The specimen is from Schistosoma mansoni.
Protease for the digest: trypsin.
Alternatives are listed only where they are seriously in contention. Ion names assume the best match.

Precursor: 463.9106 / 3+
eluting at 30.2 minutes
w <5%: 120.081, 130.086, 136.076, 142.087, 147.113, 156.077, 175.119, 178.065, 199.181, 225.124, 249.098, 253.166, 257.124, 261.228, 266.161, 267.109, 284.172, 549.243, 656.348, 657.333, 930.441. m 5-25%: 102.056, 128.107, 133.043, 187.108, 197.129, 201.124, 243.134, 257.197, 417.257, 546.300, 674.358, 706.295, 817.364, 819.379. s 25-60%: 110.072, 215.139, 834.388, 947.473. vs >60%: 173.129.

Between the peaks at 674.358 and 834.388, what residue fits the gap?
Measured gap 160.030 versus residue mass 160.031: a match to cysteine (C) with carbamidomethylation.

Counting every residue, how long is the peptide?
11 amino acid residues.

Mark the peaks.
147.11,y1
417.26,y3
546.30,y4
674.36,y5
834.39,y6
947.47,y7
201.12,b2
130.09,y1-NH3
656.35,y5-H2O
657.33,y5-NH3
817.36,y6-NH3
930.44,y7-NH3
173.13,a2
215.14,internal IE-CO
225.12,internal IE-H2O
243.13,internal IE
102.06,immonium E
133.04,immonium C(cam)

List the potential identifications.
SIEIIC[Carbamidomethyl]QENRK, high

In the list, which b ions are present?
b2.

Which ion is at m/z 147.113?
Ion y1 is the peak at m/z 147.113: the last residue (K), charge 1+.

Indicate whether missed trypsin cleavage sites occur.
After R10; 1 in total.

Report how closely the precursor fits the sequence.
From the calculated m/z, 463.9100, an error of +1.3 ppm follows.